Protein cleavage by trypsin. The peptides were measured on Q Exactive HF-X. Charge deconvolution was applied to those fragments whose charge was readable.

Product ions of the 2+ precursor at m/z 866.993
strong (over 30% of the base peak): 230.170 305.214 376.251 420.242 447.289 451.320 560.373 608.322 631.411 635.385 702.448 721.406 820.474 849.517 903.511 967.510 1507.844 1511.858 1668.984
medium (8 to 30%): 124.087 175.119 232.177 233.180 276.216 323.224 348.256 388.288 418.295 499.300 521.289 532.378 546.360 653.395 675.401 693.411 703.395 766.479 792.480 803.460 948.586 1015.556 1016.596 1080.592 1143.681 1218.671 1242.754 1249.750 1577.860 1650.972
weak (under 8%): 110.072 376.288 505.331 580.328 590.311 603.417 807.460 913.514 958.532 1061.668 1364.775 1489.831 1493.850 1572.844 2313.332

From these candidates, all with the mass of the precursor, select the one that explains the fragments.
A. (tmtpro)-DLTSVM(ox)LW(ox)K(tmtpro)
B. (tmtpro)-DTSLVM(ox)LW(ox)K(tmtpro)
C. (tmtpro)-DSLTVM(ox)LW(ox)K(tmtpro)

B.

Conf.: 0.90
Annotation:
305.214 → tag ion
420.242 → b1
451.320 → y1
521.289 → b2
580.328 → a3
590.311 → b3-H2O
608.322 → b3
635.385 → y2-H2O
653.395 → y2
693.411 → a4
703.395 → b4-H2O
721.406 → b4
766.479 → y3
792.480 → a5
820.474 → b5
849.517 → y4-CH4SO
903.511 → b6-CH4SO
913.514 → y4
948.586 → y5-CH4SO
967.510 → b6
1016.596 → b7-CH4SO
1061.668 → y6-CH4SO
1080.592 → b7
1218.671 → b8-CH4SO
1249.750 → y8-CH4SO